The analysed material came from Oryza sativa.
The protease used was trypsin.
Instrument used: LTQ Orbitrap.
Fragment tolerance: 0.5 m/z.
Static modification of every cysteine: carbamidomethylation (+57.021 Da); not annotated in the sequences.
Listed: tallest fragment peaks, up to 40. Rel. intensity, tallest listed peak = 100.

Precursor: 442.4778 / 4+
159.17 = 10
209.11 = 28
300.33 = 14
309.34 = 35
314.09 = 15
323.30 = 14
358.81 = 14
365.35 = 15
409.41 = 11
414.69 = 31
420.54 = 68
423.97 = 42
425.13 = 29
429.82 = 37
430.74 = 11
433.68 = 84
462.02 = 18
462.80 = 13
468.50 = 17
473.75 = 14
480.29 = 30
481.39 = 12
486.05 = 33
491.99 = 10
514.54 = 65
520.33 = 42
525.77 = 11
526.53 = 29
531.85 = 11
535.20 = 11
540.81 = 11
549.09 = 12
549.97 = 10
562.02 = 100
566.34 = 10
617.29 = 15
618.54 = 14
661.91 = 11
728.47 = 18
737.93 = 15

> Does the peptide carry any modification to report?
No reportable modification.

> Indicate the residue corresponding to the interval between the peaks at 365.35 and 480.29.
A gap of 114.94 fits aspartate (D), residue mass 115.03.

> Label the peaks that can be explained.
- y3 +AFK, 365.35
- y4 +D, 480.29
- y5 +H, 617.29
- y5++, 309.34
- y8++ +FTW, 526.53
- y9++ +A, 562.02
- y10++ +L, 618.54
- y11++ +S, 661.91
- y13+++ +VH, 520.33
- b2 +AH, 209.11
- b6++, 323.30
- b7++ +A, 358.81
- b12+++, 468.50
- b9-H2O++, 473.75
- b13-H2O++, 728.47
- imm W, 159.17
- y4 isotope, 481.39

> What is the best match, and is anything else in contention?
AHVHSLAFTWHDAFK
Conf.: secure

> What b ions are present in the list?
b2, b6, b7 and b12.

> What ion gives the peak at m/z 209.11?
For m/z 209.11, the assignment is b2: the first 2 residues (AH), charge 1+.

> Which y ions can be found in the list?
y3, y4, y5, y8, y9, y10, y11 and y13.